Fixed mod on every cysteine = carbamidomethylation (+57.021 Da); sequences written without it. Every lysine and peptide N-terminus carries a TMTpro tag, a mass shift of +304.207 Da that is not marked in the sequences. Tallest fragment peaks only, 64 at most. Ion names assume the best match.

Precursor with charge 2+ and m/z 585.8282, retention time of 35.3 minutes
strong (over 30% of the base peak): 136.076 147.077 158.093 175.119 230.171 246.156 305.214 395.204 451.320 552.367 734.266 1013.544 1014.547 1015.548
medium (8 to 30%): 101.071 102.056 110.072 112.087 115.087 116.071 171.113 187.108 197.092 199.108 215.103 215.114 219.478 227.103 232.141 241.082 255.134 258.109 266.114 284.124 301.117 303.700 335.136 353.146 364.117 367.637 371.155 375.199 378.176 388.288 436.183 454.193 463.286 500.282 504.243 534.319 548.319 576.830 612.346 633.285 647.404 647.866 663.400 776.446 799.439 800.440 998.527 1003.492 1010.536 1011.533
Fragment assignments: 175.119 [y1 +R] | 232.141 [y2 +G] | 395.204 [y3 +Y] | 463.286 [b2 +AS] | 534.319 [b3 +A] | 647.404 [b4 +L] | 776.446 [b5 +E] | 158.093 [y1-NH3] | 215.114 [y2-NH3] | 378.176 [y3-NH3] | 102.056 [immonium E] | 112.087 [immonium R-NH3] | 136.076 [immonium Y] | 305.214 [tag ion]
Candidate: ASALEYGR 65%; alternatively ASAIEYGR 35%
Neutral mass: 1169.642 Da

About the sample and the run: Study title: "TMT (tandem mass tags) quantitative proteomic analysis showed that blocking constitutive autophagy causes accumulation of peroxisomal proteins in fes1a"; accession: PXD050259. The biological source of the sample is Arabidopsis thaliana. Conditions of this sample: material: seedlings; medium: MS solid medium. The sample was digested using trypsin. Instrument: Q Exactive HF; fragmentation: HCD.